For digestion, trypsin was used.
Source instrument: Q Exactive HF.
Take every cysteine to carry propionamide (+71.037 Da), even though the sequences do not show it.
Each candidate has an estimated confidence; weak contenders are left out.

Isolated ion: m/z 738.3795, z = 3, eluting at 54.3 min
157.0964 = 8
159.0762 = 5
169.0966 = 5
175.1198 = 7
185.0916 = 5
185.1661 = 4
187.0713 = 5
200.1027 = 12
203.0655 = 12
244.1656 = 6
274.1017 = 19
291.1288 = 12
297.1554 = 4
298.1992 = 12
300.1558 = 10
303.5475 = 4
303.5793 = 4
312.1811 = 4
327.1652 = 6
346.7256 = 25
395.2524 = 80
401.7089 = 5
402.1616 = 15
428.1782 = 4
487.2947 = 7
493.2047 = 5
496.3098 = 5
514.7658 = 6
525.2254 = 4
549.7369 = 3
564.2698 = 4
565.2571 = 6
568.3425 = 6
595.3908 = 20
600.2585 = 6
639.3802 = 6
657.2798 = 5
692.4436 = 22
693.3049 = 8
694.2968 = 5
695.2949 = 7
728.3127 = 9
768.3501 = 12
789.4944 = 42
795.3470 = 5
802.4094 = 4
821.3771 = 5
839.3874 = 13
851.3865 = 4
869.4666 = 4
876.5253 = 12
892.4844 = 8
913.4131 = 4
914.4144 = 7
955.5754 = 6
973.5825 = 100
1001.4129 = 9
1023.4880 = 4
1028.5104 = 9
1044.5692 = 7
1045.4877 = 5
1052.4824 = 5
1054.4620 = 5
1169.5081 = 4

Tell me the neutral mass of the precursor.
2212.117 Da. Working: subtract the proton mass 1.00728 from the m/z, then multiply by 3.

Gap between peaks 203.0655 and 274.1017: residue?
The match is alanine (A): gap 71.0362, residue mass 71.0371.

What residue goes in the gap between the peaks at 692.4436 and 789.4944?
Here the gap is 97.0508, a match for proline (P) with its residue mass of 97.0528.

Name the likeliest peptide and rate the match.
SDAQPSAASEGPAAPSPPPPLLR (0.99)

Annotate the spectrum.
175.1198 -> y1 | 595.3908 -> y5 | 298.1992 -> y5++ | 692.4436 -> y6 | 346.7256 -> y6++ | 789.4944 -> y7 | 395.2524 -> y7++ | 876.5253 -> y8 | 973.5825 -> y9 | 487.2947 -> y9++ | 203.0655 -> b2 | 274.1017 -> b3 | 402.1616 -> b4 | 657.2798 -> b7 | 728.3127 -> b8 | 1001.4129 -> b11 | 1169.5081 -> b13 | 955.5754 -> y9-H2O | 157.0964 -> internal PS-CO | 159.0762 -> internal SA | 169.0966 -> internal PA | 185.0916 -> internal PS | 187.0713 -> internal DA | 200.1027 -> internal AQ | 297.1554 -> internal AQP | 327.1652 -> internal PSAA

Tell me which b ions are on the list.
b2, b3, b4, b7, b8, b11 and b13.

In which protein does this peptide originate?
Synaptic vesicle membrane protein VAT-1 homolog (VAT1, F1MUP9), residues 36 to 58.

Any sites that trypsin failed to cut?
None were missed.

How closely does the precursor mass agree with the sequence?
Compared with the calculated m/z (738.3781), the error amounts to +1.9 ppm.